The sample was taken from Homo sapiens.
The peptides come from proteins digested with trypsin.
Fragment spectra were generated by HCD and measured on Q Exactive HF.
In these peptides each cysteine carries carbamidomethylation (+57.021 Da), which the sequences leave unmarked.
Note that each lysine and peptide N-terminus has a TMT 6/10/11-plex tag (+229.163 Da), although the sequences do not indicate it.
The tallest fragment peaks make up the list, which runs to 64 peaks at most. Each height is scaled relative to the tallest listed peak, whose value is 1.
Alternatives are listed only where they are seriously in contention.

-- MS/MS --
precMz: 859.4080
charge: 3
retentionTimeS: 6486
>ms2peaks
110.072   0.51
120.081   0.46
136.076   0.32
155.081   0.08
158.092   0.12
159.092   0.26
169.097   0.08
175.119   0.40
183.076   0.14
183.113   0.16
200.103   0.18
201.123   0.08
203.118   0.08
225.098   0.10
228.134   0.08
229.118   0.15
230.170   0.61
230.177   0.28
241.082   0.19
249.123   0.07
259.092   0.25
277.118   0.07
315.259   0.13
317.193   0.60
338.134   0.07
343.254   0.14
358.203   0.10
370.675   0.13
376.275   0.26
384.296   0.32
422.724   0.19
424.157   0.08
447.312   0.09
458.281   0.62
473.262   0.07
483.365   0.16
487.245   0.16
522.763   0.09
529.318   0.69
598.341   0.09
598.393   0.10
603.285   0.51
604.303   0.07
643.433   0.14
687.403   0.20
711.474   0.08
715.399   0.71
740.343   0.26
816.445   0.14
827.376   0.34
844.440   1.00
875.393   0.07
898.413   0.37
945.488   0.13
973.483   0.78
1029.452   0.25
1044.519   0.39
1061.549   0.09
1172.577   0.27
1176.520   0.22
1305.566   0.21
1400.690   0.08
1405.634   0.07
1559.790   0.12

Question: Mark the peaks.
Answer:
mz,ion
175.119,y1 +R
317.193,y3 +AA
603.285,y6 +GND
740.343,y7 +H
370.675,y7 2+
827.376,y8 +S
898.413,y9 +A
1029.452,y10 +M
1176.520,y11 +F
1305.566,y12 +E
343.254,b1 +L
458.281,b2 +D
529.318,b3 +A
715.399,b4 +W
844.440,b5 +E
973.483,b6 +E
1044.519,b7 +A
1172.577,b8 +Q
1400.690,b10 +VE
158.092,y1-NH3
315.259,a1
687.403,a4
816.445,a5
945.488,a6
200.103,AQ internal
201.123,VE-CO internal
225.098,SH internal
228.134,QV internal
229.118,VE internal
241.082,EE-H2O internal
249.123,EF-CO internal
259.092,EE internal
277.118,EF internal
424.157,HGND internal
110.072,imm. H
120.081,imm. F
159.092,imm. W
230.170,cleaved tag

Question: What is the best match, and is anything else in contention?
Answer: LDAWEEAQVEFMASHGNDAAR, probability 0.99

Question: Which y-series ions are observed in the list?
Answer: y1, y3, y6, y7, y8, y9, y10, y11 and y12.

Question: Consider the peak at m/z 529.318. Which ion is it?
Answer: That peak, m/z 529.318, is b3: the first 3 residues (LDA), charge 1+.

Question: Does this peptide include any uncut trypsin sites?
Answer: No.